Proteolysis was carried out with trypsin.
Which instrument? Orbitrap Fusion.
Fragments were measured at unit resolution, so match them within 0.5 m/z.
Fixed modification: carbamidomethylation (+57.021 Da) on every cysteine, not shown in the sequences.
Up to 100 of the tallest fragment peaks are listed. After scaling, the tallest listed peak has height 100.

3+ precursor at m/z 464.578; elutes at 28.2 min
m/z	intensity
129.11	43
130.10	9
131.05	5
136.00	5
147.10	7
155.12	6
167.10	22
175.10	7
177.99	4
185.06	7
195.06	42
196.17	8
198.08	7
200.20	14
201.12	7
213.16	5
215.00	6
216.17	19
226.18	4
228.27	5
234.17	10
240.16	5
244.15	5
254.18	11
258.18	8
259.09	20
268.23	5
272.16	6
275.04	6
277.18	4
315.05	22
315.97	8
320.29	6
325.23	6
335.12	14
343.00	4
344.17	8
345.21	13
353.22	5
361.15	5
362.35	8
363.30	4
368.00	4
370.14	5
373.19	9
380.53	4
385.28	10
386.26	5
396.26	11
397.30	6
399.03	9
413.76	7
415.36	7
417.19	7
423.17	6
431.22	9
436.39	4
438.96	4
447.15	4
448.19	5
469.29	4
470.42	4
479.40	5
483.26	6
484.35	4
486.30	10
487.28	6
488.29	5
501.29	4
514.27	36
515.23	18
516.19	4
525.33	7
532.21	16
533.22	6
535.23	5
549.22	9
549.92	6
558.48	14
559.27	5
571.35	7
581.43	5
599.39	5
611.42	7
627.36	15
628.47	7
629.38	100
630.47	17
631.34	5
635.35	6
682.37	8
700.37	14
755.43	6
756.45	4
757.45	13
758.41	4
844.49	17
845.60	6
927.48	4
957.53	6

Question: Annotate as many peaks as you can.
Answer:
147.10: y1
234.17: y2
362.35: y3
532.21: y5
629.38: y6
315.05: y6++
757.45: y7
844.49: y8
957.53: y9
558.48: y11++
277.18: b2
635.35: b6
129.11: y1-H2O
216.17: y2-H2O
344.17: y3-H2O
345.21: y3-NH3
514.27: y5-H2O
259.09: b2-H2O
417.19: b4-H2O
533.22: y5 isotope
630.47: y6 isotope
758.41: y7 isotope
845.60: y8 isotope

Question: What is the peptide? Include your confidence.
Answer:
1. EM(+15.99)GTLSKPGLQSK	0.99

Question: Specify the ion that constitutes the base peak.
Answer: The identity of the m/z 629.38 peak is y6: the last 6 residues (PGLQSK), charge 1+.

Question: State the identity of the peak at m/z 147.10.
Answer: The peak at m/z 147.10 is assigned to y1, which represents the last residue (K), charge 1+.